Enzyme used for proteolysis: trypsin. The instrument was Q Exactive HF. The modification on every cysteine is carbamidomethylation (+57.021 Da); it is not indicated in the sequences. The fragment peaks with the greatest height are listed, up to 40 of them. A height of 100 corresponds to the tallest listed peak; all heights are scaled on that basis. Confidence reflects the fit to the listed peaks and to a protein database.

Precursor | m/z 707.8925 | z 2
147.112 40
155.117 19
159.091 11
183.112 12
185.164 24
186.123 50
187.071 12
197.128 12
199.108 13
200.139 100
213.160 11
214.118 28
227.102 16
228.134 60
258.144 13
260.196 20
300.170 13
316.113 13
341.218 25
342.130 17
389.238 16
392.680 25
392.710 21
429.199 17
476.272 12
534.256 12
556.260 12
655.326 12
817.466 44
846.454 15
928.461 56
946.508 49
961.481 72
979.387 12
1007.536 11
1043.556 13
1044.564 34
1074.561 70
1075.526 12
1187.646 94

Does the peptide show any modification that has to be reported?
Modifications to report: none.

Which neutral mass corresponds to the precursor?
That works out to 1413.770 Da: (m/z − 1.00728) × 2.

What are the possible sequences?
* NILIDEIQTEVK [99%]

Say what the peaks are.
147.112 → y1
476.272 → y4
846.454 → y7
961.481 → y8
1074.561 → y9
1187.646 → y10
228.134 → b2
341.218 → b3
200.139 → a2
Probable co-eluting peptide: ADELLKEEFPEDTLVIEK (3+, m/z 706.70): b2 187.071, b3 316.113, y3 389.238, b4 429.199, y7 817.466, b8 928.461, y8 946.508, y9 1043.556, b9 1075.526